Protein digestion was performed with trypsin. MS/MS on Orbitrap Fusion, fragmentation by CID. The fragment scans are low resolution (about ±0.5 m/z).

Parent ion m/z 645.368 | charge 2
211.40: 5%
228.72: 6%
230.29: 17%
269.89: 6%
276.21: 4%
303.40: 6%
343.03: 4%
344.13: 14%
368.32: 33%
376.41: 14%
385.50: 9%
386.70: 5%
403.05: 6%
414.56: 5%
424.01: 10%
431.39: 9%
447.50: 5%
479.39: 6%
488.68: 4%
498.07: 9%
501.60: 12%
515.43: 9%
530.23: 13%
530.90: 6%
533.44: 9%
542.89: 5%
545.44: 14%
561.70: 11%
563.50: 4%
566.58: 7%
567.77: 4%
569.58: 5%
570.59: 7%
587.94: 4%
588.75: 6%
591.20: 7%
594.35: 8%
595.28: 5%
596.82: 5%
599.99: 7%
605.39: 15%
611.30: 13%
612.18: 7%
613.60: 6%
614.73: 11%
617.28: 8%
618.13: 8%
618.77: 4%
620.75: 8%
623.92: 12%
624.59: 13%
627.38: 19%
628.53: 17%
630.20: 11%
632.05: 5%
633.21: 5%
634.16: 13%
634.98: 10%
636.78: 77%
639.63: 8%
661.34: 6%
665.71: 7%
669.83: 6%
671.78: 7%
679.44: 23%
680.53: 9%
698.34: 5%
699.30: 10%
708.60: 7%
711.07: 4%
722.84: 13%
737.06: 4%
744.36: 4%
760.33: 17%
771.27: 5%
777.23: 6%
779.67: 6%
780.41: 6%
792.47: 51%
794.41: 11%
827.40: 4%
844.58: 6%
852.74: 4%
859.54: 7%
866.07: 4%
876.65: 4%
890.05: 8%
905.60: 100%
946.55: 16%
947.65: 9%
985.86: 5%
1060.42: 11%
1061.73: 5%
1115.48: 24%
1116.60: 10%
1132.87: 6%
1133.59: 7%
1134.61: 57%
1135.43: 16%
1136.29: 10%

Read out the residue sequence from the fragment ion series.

Precursor at m/z 645.368 and 2+, hence neutral mass 1288.721 Da.

y ions, from the C-terminus, starting at water plus a proton (19.018):
y? 498.07: +479.05 = an unassigned stretch
y? 611.30: +113.23 = L/I
y? 760.33: +149.03 = C(+45.99)
y? 859.54: +99.21 = V
y? 946.55: +87.01 = S
Gap from the last y ion to MH+: 343.18 = N with the terminal +229.16

The b ions, taken from the N-terminus, build up from a proton (1.007):
b1 344.13: +343.12 = N with the terminal +229.16
b2 431.39: +87.26 = S
b3 530.23: +98.84 = V
b? 792.47: +262.24 = an unassigned stretch
b? 905.60: +113.13 = L/I
b? 1115.48: +209.88 = possibly L/I + P (order not shown)
Final b -> MH+ less water: 156.24 = R

Combined: (+229.16)-NSVC(+45.99)LL(209.88 Da)R. These steps give only the mass of each gap. I and L are not distinguished.

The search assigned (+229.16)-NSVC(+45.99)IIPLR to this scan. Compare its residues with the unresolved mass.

209.88: PL, 210.137 by calculation
Whole peptide: calculated 1288.720 Da, measured 1288.721.

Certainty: very strong
Explained peaks: {"b1": 344.13, "b2": 431.39, "y4": 498.07, "b3": 530.23, "y5-NH3": 594.35, "y5": 611.30, "parent-H2O++": 636.78, "b4-H2O": 661.34, "y6": 760.33, "b5": 792.47, "y7": 859.54, "b6": 905.60, "y8": 946.55, "y8 13C": 947.65, "b8": 1115.48, "b8 13C": 1116.60}